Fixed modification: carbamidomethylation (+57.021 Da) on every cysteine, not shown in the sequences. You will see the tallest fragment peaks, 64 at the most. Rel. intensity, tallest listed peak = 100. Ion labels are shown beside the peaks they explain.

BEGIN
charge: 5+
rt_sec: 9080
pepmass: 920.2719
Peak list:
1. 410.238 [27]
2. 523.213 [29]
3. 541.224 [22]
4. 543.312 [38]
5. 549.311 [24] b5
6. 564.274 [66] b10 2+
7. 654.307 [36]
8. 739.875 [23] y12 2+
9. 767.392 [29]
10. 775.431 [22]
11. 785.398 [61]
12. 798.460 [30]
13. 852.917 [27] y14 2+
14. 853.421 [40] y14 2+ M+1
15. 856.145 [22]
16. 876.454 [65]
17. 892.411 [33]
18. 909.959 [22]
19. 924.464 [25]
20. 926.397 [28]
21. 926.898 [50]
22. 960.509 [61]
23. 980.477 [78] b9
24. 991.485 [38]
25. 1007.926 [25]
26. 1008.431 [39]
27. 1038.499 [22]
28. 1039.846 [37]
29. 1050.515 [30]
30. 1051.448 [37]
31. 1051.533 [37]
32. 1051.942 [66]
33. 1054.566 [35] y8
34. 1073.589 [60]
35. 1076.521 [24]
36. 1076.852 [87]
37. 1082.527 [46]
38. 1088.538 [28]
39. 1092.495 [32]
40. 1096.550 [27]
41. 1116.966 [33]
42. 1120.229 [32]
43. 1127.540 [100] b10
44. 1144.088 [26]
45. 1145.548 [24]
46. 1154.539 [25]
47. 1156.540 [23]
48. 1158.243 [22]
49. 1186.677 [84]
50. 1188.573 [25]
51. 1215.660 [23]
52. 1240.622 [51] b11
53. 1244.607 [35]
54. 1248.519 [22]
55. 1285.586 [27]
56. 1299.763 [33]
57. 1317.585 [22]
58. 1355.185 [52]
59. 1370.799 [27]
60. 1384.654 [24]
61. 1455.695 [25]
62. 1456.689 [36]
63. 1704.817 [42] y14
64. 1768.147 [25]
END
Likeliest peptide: HAVLQSSEQFIIQMNYPTHTQVQVLPEHGETPLFQQFFK, probability 60%
Precursor neutral mass: 4596.323 Da

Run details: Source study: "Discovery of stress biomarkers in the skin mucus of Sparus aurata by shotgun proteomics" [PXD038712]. Sample source (organism): Sparus aurata. Sample conditions: material: skin mucus; treatment: hypoxia. Peptides were produced with trypsin as the protease. Instrument for these spectra: Q Exactive.